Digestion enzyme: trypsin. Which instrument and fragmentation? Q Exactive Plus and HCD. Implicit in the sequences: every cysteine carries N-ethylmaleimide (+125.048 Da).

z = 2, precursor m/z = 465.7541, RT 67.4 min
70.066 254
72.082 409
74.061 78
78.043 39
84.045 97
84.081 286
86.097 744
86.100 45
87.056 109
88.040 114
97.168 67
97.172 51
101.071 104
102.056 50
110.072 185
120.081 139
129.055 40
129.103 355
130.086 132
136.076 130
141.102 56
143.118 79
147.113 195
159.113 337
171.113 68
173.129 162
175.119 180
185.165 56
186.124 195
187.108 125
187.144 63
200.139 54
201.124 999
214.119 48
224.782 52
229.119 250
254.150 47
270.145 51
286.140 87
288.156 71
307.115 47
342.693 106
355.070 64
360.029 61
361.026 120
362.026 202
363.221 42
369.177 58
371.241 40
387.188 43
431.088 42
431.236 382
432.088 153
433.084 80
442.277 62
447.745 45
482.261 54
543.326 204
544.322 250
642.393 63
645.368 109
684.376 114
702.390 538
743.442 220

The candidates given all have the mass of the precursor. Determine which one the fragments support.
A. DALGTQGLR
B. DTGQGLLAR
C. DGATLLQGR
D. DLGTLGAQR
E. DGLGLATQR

The answer is D, DLGTLGAQR. Matched ions (b and y): 1 for A, 1 for B, 1 for C, 8 for D and 3 for E.

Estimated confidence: confident, 99%
Identified fragments:
201.12: a2
86.10: imm(L/I)
702.39: y7
431.24: y4
229.12: b2
544.32: y5
175.12: y1
88.04: a1
684.38: y7-18
645.37: y6
342.69: y7-18^2+
101.07: imm(Q)
84.05: imm(Q-17)
286.14: b3
143.12: internal LG-28
74.06: imm(T)
171.11: internal LG
369.18: b4-18
482.26: b5-18
387.19: b4
Another precursor seems to contribute: SVTVTAPVR [z=2] - b2 187.11, b3 288.16, y3 371.24, y4 442.28, y5 543.33, y6 642.39, y7 743.44